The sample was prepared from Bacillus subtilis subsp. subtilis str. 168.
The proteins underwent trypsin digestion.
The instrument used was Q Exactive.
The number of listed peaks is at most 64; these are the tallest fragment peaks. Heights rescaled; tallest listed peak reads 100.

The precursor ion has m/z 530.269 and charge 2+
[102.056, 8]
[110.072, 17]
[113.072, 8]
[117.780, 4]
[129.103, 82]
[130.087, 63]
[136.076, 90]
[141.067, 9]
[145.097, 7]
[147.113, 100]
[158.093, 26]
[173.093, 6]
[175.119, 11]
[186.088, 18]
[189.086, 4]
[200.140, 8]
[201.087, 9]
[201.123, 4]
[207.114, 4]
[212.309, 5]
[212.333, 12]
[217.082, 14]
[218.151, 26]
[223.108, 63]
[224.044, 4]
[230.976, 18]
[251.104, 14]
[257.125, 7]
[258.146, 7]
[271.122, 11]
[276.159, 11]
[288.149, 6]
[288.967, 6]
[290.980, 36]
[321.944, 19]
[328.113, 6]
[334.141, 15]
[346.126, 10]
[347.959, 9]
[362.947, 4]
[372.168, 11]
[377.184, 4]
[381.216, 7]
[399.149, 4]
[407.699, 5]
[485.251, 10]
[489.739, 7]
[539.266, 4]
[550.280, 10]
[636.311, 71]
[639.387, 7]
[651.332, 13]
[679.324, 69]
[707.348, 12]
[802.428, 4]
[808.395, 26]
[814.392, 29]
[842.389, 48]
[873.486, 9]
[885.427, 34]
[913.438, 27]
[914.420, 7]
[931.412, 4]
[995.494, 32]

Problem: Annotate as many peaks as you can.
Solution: y1 = 147.113; imm Y = 136.076; y1-H2O = 129.103; b5 = 679.324; y1-NH3 = 130.087; b6 = 842.389; a7 = 885.427; a6 = 814.392; b7 = 913.438; y2 = 218.151; a5 = 651.332; b2-NH3 = 271.122; b4 = 550.280; imm E = 102.056; y2-H2O = 200.140; y3 = 381.216; b2 = 288.149; y2-NH3 = 201.123

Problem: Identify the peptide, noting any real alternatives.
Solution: MRVYEYAK
Posterior probability: 99%

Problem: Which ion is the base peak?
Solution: Peak at m/z 147.113, assigned y1: the last residue (K), charge 1+.

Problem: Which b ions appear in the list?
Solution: b2, b4, b5, b6 and b7.